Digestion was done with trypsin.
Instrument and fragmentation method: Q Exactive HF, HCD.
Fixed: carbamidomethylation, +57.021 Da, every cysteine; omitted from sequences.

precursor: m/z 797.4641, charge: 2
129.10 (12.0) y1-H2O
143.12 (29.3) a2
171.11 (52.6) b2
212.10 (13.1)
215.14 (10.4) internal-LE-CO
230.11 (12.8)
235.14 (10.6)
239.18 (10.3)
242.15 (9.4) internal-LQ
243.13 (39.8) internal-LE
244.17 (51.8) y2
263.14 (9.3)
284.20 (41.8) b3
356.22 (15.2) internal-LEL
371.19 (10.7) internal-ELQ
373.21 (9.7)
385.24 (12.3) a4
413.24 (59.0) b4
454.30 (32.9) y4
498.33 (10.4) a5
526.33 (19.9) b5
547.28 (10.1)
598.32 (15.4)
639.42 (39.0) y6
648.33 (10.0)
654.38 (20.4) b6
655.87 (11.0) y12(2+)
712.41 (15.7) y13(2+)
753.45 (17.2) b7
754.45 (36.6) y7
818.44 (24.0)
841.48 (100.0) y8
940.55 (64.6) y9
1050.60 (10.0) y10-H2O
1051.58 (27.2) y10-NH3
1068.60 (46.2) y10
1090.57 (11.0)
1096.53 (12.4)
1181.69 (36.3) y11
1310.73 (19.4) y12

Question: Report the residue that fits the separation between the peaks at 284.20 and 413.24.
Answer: Between the peaks lies a gap of 129.04, matching glutamate (E), for which the residue mass is 129.04.

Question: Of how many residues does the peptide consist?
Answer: The peptide is 15 residues long.

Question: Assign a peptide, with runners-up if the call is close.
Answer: AVLELQVSN[Deamidated]GKPLPK
Match probability: 99%

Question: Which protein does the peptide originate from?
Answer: Lipopolysaccharide export system ATP-binding protein LptB (lptB, A0AAE6DEW5), residues 122 to 136 (shared; other genes: 1).

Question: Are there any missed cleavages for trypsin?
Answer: Missed sites: 0.

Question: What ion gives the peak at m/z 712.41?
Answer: m/z 712.41 is assigned as y13(2+), that is, the last 13 residues (LELQVSNGKPLPK), charge 2+.

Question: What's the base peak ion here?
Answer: The peak at m/z 841.48 belongs to y8, i.e. the last 8 residues (SNGKPLPK), charge 1+.